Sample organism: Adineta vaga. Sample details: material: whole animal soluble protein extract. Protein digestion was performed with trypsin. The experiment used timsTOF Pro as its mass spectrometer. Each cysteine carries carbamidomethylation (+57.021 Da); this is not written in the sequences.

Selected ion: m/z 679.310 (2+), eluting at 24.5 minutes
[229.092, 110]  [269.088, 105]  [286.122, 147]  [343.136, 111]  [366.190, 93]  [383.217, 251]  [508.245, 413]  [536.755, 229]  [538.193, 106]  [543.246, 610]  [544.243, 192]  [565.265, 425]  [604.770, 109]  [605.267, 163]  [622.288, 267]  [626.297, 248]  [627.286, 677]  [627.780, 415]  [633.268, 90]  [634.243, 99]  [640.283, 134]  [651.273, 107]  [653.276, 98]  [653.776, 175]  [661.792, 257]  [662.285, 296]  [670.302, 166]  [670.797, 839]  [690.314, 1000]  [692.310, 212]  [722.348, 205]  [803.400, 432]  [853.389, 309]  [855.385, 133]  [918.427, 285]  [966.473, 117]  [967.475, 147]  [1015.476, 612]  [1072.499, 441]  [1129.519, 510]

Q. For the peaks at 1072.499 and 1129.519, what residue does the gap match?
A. The match is glycine (G): gap 57.020, residue mass 57.021.

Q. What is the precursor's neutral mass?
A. 1356.605 Da, found by subtracting 1.00728 from the m/z and multiplying the difference by 2.

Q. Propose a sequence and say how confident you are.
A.
- NNGGPDLFCHAR [0.99]

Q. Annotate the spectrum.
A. {"229.092": "b2", "269.088": "b3-NH3", "343.136": "b4", "366.190": "y3-NH3", "383.217": "y3", "508.245": "y8²⁺", "536.755": "y9²⁺", "538.193": "b6-NH3", "543.246": "y4", "565.265": "y10²⁺", "622.288": "y11²⁺", "633.268": "int(PDLFC)", "651.273": "b7-NH3", "670.302": "p-H2O²⁺", "670.797": "p-NH3²⁺", "690.314": "y5", "803.400": "y6", "918.427": "y7", "1015.476": "y8", "1072.499": "y9", "1129.519": "y10"}